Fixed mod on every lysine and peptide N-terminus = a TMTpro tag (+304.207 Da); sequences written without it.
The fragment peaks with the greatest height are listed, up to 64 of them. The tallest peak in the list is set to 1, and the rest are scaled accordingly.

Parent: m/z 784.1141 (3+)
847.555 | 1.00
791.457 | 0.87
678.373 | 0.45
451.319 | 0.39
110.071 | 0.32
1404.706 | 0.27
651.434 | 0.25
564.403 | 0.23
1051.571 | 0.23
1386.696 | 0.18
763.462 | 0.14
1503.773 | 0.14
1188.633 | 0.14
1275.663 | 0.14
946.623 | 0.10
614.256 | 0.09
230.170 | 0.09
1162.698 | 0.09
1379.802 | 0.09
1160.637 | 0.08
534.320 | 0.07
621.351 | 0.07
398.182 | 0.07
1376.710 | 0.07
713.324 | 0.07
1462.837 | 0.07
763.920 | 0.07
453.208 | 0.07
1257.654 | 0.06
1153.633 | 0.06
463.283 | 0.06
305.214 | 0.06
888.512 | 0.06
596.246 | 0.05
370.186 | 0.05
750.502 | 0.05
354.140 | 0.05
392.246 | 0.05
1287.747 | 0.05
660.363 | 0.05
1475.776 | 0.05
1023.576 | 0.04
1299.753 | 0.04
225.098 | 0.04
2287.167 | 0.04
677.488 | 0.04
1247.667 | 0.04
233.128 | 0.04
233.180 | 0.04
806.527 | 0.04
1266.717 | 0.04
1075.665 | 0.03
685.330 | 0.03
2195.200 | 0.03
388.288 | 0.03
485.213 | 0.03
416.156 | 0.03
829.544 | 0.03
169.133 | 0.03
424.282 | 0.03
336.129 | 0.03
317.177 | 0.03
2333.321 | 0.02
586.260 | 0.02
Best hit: SAASGIPYHSEVPVSLK
How sure: confident, 99%
Monoisotopic mass: 2349.3189 Da | Explained intensity: 87% | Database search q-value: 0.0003 | Neutral mass: 2349.320 Da | Order not shown by the fragments: none
Fragment ions:
110.071  imm(H)
225.098  internal-HS
305.214  intact tag
336.129  internal-HSE-18
354.140  internal-HSE
392.246  b1
398.182  internal-PYH
424.282  y5^2
451.319  y1
453.208  internal-HSEV
463.283  b2
485.213  internal-PYHS
534.320  b3
564.403  y2
614.256  internal-PYHSE
621.351  b4
651.434  y3
660.363  b5-18
678.373  b5
713.324  internal-PYHSEV
750.502  y4
763.462  a6
791.457  b6
829.544  y5-18
847.555  y5
888.512  b7
946.623  y6
1023.576  a8
1051.571  b8
1075.665  y7
1160.637  a9
1162.698  y8
1188.633  b9
1247.667  a10
1257.654  b10-18
1275.663  b10
1299.753  y9
1376.710  a11
1386.696  b11-18
1404.706  b11
1475.776  a12
1503.773  b12

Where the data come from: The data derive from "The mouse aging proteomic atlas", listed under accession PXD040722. Sample from Mus musculus. Experimental condition: strain: C57BL/6J; genotype: wild type; mixed in run: ages 6, 15, 24 and 30 months. Peptides were generated by digestion with trypsin. The mass spectrometer was Orbitrap Fusion Lumos.